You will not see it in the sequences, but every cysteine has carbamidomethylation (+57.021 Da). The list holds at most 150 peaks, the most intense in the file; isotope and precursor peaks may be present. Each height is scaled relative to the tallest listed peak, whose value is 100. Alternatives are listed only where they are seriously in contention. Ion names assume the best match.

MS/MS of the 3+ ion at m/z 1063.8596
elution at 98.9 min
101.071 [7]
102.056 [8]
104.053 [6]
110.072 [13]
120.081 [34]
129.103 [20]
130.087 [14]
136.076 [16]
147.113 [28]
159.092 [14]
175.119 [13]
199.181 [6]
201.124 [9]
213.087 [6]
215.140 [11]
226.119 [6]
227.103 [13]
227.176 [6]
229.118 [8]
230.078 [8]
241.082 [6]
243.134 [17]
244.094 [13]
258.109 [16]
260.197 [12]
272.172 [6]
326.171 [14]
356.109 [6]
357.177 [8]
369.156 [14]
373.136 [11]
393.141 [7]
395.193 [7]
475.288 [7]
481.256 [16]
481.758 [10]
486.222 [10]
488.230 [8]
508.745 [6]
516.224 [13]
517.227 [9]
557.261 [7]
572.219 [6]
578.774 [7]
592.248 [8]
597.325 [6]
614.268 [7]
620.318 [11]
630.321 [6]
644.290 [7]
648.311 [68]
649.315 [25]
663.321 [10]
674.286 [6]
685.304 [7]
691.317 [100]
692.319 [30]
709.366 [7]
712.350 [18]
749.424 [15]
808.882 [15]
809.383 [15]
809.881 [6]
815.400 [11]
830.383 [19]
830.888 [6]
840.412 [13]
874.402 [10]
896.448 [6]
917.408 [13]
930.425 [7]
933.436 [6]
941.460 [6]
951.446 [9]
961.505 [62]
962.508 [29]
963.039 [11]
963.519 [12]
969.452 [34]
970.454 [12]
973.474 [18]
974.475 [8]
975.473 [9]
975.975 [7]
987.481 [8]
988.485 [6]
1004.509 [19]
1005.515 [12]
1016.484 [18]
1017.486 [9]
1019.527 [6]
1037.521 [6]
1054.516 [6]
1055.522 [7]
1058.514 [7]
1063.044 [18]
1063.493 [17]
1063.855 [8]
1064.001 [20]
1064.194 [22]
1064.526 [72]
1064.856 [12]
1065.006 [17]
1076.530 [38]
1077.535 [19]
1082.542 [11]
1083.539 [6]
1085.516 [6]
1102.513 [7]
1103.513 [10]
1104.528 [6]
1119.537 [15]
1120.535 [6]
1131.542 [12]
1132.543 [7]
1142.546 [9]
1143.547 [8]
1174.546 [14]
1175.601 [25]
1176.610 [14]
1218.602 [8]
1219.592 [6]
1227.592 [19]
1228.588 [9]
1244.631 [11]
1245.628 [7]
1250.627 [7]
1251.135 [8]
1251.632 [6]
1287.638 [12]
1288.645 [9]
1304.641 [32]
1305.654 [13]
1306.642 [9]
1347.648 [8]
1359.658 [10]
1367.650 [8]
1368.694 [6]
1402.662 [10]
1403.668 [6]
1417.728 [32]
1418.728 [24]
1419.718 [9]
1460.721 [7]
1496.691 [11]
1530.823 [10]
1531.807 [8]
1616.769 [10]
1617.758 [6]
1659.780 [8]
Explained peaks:
- y(1), 147.113
- y(2), 260.197
- y(6), 749.424
- y(8), 961.505
- y(8)^2+, 481.256
- y(9), 1076.530
- y(10), 1175.601
- y(11), 1304.641
- y(12), 1417.728
- y(12)^2+, 709.366
- y(13), 1530.823
- b(4), 592.248
- b(5), 691.317
- b(7), 917.408
- b(8), 1016.484
- b(8)^2+, 508.745
- b(9), 1103.513
- b(10), 1174.546
- b(11), 1287.638
- b(12), 1402.662
- b(14)^2+, 830.383
- y(1)-H2O, 129.103
- y(1)-NH3, 130.087
- y(9)-H2O, 1058.514
- b(5)-NH3, 674.286
- b(10)-H2O^2+, 578.774
- a(5), 663.321
- a(8), 988.485
- precursor^3+, 1063.855
- internal-VPE, 326.171
- internal-LDQ, 357.177
- internal-DQE, 373.136
- internal-DNY, 393.141
- internal-LDQE, 486.222
- internal-PEVSAL, 597.325
- immonium Q, 101.071
- immonium E, 102.056
- immonium M, 104.053
- immonium Y, 136.076
- y(8)^2+ M+1, 481.758
- b(5) M+1, 692.319
- b(14)^2+ M+1, 830.888
- y(8) M+1, 962.508
- y(8) M+2, 963.519
- b(8) M+1, 1017.486
- precursor^3+ M+1, 1064.194
- precursor^3+ M+2, 1064.526
- precursor^3+ M+3, 1064.856
- y(9) M+1, 1077.535
- y(10) M+1, 1176.610
- b(11) M+1, 1288.645
- y(11) M+1, 1305.654
- b(12) M+1, 1403.668
- y(12) M+1, 1418.728
Proposed peptide: [Carbamyl]-RDNYVPEVSALDQEIIEVDPDTKEMLK (99%)
Chemical formula: C137H221N35O50S | Precursor error: +0.7 ppm | Explained intensity: 48% | Backbone bonds with an ion: 17 of 26 | Protein match: Small ribosomal subunit protein eS17 (RPS17, P08708) | Protein's organism: Homo sapiens | Measured neutral mass: 3188.557 Da

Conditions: Source organism: Homo sapiens. Conditions of this sample: material: bladder tissue; method: LC-MS/MS, Q Exactive HF. Proteins were subjected to digestion with trypsin. The fragmentation method was HCD.